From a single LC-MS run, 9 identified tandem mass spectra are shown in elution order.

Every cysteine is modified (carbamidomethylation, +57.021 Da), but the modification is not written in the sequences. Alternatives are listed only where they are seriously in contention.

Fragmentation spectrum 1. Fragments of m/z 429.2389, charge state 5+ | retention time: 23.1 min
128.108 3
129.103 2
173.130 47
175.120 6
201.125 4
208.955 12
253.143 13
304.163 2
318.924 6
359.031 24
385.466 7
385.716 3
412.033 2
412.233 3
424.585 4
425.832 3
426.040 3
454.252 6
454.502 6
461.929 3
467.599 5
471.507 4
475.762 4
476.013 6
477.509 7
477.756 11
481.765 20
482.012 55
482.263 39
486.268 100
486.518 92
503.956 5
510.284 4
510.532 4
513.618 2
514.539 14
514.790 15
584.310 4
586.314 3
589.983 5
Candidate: SIQRQEELERKRREER 90%
Elemental formula: C86H152N34O30
Calculated mass: 2141.1414 Da
Neutral mass: 2141.158 Da
Peaks accounted for: y1 +R (175.120), y2 +E (304.163), y9^3 (424.585), y10^3 +E (467.599), b2 +SI (201.125), a2 (173.130), parent-17^5 (425.832)

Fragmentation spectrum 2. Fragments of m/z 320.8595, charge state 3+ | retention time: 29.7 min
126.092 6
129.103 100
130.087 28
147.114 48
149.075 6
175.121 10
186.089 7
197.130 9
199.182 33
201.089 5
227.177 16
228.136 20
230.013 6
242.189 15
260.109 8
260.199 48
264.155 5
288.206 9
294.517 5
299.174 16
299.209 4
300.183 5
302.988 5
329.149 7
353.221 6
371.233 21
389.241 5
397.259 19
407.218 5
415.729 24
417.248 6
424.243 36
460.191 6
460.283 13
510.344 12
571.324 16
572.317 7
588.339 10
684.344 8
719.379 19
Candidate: LKMQAEIK 99%
Elemental formula: C42H77N11O12S
Calculated mass: 959.5474 Da
Neutral mass: 959.557 Da
Peaks accounted for: y1 +K (147.114), y2 +I (260.199), y3 +E (389.241), y4 +A (460.283), y5 +Q (588.339), y6 +M (719.379), y7^2 +K (424.243), b2 +LK (242.189), y1-18 (129.103), y1-17 (130.087), y3-18 (371.233), y7-17^2 (415.729), b6-17 (684.344), int(AE) (201.089), int(MQ) (260.109), int(QAE) (329.149), int(MQAE) (460.191)

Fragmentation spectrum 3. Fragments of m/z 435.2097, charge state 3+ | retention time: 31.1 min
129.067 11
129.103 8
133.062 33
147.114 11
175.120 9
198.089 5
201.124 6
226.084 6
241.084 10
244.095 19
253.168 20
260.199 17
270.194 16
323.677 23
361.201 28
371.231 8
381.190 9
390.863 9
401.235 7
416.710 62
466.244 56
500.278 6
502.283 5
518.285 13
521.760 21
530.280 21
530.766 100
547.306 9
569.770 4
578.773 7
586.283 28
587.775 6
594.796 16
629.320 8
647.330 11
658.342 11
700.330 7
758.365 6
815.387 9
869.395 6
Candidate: N[Deamidated]QEVADREWR 95%
Elemental formula: C54H82N18O20
Calculated mass: 1302.5953 Da
Neutral mass: 1302.607 Da
Peaks accounted for: y1 +R (175.120), y2 +W (361.201), y4^2 +RE (323.677), y5^2 +D (381.190), y6^2 +A (416.710), y7^2 +V (466.244), y8^2 +E (530.766), y9^2 +Q (594.796), b2 +N[Deamidated]Q (244.095), y4-17 (629.320), y6-17 (815.387), y8-18^2 (521.760), y9-17^2 (586.283), b2-18 (226.084)

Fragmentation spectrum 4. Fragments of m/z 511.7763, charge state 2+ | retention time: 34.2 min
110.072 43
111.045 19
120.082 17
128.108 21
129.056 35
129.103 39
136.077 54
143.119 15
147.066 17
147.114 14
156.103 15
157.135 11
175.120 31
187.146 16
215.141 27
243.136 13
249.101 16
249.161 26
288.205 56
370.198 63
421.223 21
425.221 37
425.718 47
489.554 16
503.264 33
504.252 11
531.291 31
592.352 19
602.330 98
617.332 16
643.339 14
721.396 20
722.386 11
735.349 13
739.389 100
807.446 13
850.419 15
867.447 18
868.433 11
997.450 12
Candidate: [Acetyl]-LQHANELR 99%
Elemental formula: C43H71N15O14
Calculated mass: 1021.5305 Da
Neutral mass: 1021.538 Da
Peaks accounted for: y1 +R (175.120), y2 +L (288.205), y4 +NE (531.291), y5 +A (602.330), y6 +H (739.389), y6^2 (370.198), y7 +Q (867.447), b1 +[Acetyl]-L (156.103), b3 +QH (421.223), b6 +ANE (735.349), y7-17 (850.419), y7-18^2 (425.221), y7-17^2 (425.718), a1 (128.108), parent-17^2 (503.264), int(EL-28) (215.141), int(EL) (243.136), Imm-H (110.072)

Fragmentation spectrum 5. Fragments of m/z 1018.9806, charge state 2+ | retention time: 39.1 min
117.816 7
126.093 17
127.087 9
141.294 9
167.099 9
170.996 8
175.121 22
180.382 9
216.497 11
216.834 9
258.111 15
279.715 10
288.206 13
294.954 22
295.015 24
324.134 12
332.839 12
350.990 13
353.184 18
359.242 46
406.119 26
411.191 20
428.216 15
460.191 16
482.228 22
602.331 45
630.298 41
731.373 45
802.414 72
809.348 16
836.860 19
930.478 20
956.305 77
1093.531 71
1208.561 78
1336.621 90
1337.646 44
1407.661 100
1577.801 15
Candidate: [Acetyl]-AMQEKAQDYQAEQDALR 90%; AMQEK[Acetyl]AQDYQAEQDALR 10%
Same sequence; the site is what is uncertain.
Elemental formula: C84H133N25O32S
Calculated mass: 2035.9269 Da
Neutral mass: 2035.947 Da
Peaks accounted for for the leading candidate: y1 +R (175.121), y2 +L (288.206), y3 +A (359.242), y5 +QD (602.331), y6 +E (731.373), y7 +A (802.414), y8 +Q (930.478), y9 +Y (1093.531), y10 +D (1208.561), y11 +Q (1336.621), y12 +A (1407.661), b5 (630.298), int(QE) (258.111), int(QDAL) (428.216)

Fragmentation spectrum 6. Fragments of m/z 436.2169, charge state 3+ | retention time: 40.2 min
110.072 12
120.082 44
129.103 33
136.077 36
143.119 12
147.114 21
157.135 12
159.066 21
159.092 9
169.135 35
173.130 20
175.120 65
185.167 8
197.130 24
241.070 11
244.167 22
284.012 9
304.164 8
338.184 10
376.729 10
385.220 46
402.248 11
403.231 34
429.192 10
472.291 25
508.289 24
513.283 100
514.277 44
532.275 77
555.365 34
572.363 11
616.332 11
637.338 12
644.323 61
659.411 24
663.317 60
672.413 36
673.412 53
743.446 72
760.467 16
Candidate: RLDQMMEVER 99%
Elemental formula: C52H91N17O18S2
Calculated mass: 1305.6169 Da
Neutral mass: 1305.629 Da
Peaks accounted for: y1 +R (175.120), y2 +E (304.164), y3 +V (403.231), y4 +E (532.275), y5 +M (663.317), b3 +RLD (385.220), b4 +Q (513.283), b5 +M (644.323)

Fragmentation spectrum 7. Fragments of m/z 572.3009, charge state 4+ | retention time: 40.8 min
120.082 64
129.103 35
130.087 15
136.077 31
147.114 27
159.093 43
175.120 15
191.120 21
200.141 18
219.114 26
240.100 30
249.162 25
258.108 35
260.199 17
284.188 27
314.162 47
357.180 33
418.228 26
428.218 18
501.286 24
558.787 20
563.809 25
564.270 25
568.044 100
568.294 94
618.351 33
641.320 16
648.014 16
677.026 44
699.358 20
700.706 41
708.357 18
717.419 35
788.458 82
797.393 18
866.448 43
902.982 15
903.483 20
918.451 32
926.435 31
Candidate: WASHVLTREELEARDQAFK 90%
Elemental formula: C101H156N30O31
Calculated mass: 2285.1553 Da
Neutral mass: 2285.174 Da
Peaks accounted for: y1 +K (147.114), y7^2 (418.228), y15^2 (902.982), y16^3 +H (648.014), y17^3 +S (677.026), y18^3 +A (700.706), b16^3 (641.320), y1-18 (129.103), y1-17 (130.087), parent-17^4 (568.044), Imm-F (120.082), Imm-W (159.093), parent-17^4 13C (568.294), y15^2 13C (903.483)

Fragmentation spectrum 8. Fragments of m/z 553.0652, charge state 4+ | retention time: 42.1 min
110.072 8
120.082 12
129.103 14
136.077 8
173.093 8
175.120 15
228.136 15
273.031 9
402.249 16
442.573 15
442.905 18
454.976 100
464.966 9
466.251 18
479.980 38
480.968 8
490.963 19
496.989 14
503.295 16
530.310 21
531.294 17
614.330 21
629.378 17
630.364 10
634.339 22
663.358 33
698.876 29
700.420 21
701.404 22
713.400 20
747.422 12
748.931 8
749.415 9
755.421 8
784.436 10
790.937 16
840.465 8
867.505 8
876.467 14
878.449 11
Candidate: SRLEQVAFKEHALAVQVQR 99%
Elemental formula: C97H161N31O28
Calculated mass: 2208.2127 Da
Neutral mass: 2208.232 Da
Peaks accounted for: y1 +R (175.120), y3 +VQ (402.249), y4 +Q (530.310), y5 +V (629.378), y6 +A (700.420), y13^2 (748.931), b5 (614.330), b6 +V (713.400), b7 +A (784.436), b8^2 +F (466.251), b11^2 +KEH (663.358), b11^3 (442.573), b12^2 +A (698.876), b13^2 +L (755.421), b14^2 +A (790.937), b15^2 +V (840.465), y8-17 (867.505), int(QV) (228.136), Imm-H (110.072), Imm-F (120.082), b11^3 13C (442.905)

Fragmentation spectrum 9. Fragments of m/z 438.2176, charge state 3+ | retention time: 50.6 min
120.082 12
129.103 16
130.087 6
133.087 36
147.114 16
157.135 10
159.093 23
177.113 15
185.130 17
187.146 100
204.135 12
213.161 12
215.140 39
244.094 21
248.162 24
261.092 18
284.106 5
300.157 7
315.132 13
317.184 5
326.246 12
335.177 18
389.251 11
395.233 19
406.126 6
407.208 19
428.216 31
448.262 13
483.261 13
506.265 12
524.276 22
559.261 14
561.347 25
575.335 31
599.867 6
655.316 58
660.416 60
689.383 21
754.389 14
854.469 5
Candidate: LADQMVMEFTK 99%
Elemental formula: C57H93N13O18S2
Calculated mass: 1311.6203 Da
Neutral mass: 1311.631 Da
Peaks accounted for: y1 +K (147.114), y2 +T (248.162), y3 +F (395.233), y4 +E (524.276), y5 +M (655.316), y6 +V (754.389), b2 +LA (185.130), b3 +D (300.157), b4 +Q (428.216), b5 +M (559.261), y1-18 (129.103), y1-17 (130.087), y4-18 (506.265), a2 (157.135), int(ADQ) (315.132), Imm-F (120.082)

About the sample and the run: Sample: Homo sapiens. The protease here was trypsin. Dissociation method: HCD.